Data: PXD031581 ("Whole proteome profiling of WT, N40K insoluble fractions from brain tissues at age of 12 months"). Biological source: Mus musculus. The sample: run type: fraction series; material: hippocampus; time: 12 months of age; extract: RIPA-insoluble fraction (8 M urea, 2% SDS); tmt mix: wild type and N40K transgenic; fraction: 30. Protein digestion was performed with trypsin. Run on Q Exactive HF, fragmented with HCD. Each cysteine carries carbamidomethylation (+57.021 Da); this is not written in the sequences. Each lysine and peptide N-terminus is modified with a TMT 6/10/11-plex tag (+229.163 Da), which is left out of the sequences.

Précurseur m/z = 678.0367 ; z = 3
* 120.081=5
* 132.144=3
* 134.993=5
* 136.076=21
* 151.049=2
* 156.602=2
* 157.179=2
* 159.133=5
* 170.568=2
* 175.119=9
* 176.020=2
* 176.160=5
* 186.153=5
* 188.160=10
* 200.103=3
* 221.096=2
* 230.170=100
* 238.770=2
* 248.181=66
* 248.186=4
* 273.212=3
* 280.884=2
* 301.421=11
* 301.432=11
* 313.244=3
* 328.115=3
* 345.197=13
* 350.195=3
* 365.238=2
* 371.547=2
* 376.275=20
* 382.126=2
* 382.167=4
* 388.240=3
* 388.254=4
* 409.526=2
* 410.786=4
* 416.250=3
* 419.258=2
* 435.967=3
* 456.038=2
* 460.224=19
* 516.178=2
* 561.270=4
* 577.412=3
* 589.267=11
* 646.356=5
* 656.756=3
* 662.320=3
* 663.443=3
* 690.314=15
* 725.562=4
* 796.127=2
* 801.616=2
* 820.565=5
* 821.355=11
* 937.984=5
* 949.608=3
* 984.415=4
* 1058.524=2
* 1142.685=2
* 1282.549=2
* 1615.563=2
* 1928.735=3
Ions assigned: immonium Y at 136.076 | cleaved tag at 230.170 | b1 at 345.197 | y1 at 376.275 | y3^2+ at 410.786 | b2 at 460.224 | a3 at 561.270 | b3 at 589.267 | a4 at 662.320 | b4 at 690.314 | y3 at 820.565 | b5 at 821.355 | y4 at 949.608 | b6 at 984.415
Leading candidate: DDETMYVESKK
Reliability: 0.99
PTMs: only the fixed ones
Monoisotopic mass: 2031.0803 Da
Intensity explained: 49%
Bonds covered: 9 of 10
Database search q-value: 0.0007
Measured neutral mass: 2031.088 Da
Residues whose order the peaks leave open: S9-K10